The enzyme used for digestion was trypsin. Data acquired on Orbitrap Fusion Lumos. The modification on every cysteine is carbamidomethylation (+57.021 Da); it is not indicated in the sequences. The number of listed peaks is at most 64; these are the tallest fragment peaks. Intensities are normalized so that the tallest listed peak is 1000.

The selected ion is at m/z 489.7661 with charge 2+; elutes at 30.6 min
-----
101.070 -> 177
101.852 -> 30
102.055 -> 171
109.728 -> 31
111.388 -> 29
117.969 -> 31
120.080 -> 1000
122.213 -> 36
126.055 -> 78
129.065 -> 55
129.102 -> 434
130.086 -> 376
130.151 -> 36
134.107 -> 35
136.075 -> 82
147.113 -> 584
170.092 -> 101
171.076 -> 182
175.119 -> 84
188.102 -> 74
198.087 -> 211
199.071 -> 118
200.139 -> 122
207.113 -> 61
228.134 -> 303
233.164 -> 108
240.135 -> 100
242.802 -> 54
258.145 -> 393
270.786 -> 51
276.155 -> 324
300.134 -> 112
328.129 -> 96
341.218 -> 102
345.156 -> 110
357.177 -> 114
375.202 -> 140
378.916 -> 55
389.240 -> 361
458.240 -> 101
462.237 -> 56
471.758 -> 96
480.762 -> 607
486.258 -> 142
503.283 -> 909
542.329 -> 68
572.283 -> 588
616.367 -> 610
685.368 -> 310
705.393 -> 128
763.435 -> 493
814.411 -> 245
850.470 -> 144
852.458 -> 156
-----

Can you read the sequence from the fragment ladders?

Neutral mass 977.518 Da (precursor m/z 489.7661, 2+).

Beginning at water plus a proton (19.018), read the y ions from the C-terminus:
y1 147.113: +128.095 = K
y2 276.155: +129.042 = E
y3 389.240: +113.085 = L/I
y4 503.283: +114.043 = N
y5 616.367: +113.084 = L/I
y6 763.435: +147.068 = F
y7 850.470: +87.035 = S
Subtracting the last y ion from MH+: 128.05 = Q

matched_peptide = QSFLNLEK; calculated_mass = 977.518 Da. The steps do not tell L from I, so the letters chosen there are not shown by the ladders.

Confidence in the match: secure, 99%
Fragment ions: 101.070 a1, 102.055 imm E, 120.080 imm F, 129.102 y1-H2O, 130.086 y1-NH3, 147.113 y1, 188.102 a2, 198.087 b2-H2O, 199.071 b2-NH3, 200.139 int(LN-CO), 228.134 int(LN), 258.145 y2-H2O, 276.155 y2, 341.218 int(LNL), 345.156 b3-H2O, 357.177 int(NLE), 375.202 int(FLN), 389.240 y3, 458.240 b4-H2O, 462.237 int(SFLN), 480.762 precursor-H2O++, 486.258 y4-NH3, 503.283 y4, 572.283 b5-H2O, 616.367 y5, 685.368 b6-H2O, 763.435 y6, 814.411 b7-H2O, 850.470 y7